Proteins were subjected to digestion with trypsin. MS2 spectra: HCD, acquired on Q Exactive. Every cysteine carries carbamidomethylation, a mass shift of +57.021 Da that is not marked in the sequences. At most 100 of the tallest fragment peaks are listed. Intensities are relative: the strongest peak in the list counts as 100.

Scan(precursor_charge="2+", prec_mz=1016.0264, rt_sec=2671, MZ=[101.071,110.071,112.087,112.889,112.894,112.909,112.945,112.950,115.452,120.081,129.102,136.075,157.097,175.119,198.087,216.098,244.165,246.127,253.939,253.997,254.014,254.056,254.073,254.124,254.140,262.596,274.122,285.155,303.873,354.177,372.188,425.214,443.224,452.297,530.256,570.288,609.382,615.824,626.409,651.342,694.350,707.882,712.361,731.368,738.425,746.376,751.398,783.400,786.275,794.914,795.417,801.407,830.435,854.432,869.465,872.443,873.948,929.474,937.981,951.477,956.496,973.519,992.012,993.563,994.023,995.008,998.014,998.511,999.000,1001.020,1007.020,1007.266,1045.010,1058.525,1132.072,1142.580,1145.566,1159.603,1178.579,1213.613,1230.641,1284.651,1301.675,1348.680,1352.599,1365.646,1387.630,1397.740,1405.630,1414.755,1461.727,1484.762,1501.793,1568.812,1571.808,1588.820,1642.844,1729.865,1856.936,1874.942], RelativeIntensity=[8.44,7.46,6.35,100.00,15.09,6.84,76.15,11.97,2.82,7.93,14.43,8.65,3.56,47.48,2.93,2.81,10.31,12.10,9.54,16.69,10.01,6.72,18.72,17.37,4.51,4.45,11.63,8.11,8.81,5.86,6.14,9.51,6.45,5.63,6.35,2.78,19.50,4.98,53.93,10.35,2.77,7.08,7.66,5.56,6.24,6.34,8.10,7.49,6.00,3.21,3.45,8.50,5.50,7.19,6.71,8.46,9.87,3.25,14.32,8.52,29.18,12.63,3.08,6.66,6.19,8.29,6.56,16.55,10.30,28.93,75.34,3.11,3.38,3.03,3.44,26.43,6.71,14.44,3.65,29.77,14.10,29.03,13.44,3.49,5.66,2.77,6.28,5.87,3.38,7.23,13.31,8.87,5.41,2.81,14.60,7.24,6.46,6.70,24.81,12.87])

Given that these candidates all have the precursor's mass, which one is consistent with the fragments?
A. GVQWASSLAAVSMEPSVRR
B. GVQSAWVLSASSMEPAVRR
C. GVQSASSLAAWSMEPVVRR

Option: C; peptide: GVQSASSLAAWSMEPVVRR.

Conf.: confident
Assigned peaks:
imm. Q: 101.071
imm. R-NH3: 112.087
a2: 129.102
b2: 157.097
y1: 175.119
int(QS-H2O): 198.087
int(QS): 216.098
b3: 285.155
b4-H2O: 354.177
b4: 372.188
b5-H2O: 425.214
b5: 443.224
int(PVVR): 452.297
b6: 530.256
y5-NH3: 609.382
y10^2+: 615.824
y5: 626.409
y11^2+: 651.342
y12^2+: 707.882
b8-H2O: 712.361
y6-NH3: 738.425
y13^2+: 751.398
b9-H2O: 783.400
y14^2+: 794.914
y14^2+ iso1: 795.417
b9: 801.407
y15^2+: 830.435
b10-H2O: 854.432
y7-NH3: 869.465
b10: 872.443
y16^2+: 873.948
y17-NH3^2+: 929.474
y17^2+: 937.981
y8-NH3: 956.496
y8: 973.519
p-H2O^2+: 1007.020
b11: 1058.525
y9-NH3: 1142.580
b12: 1145.566
y9: 1159.603
y10-NH3: 1213.613
y10: 1230.641
y11-NH3: 1284.651
y11: 1301.675
b14-H2O: 1387.630
y12-NH3: 1397.740
b14: 1405.630
y12: 1414.755
y13-NH3: 1484.762
y13: 1501.793
y14-NH3: 1571.808
y14: 1588.820
y15-NH3: 1642.844
y16-NH3: 1729.865
b18: 1856.936
y17: 1874.942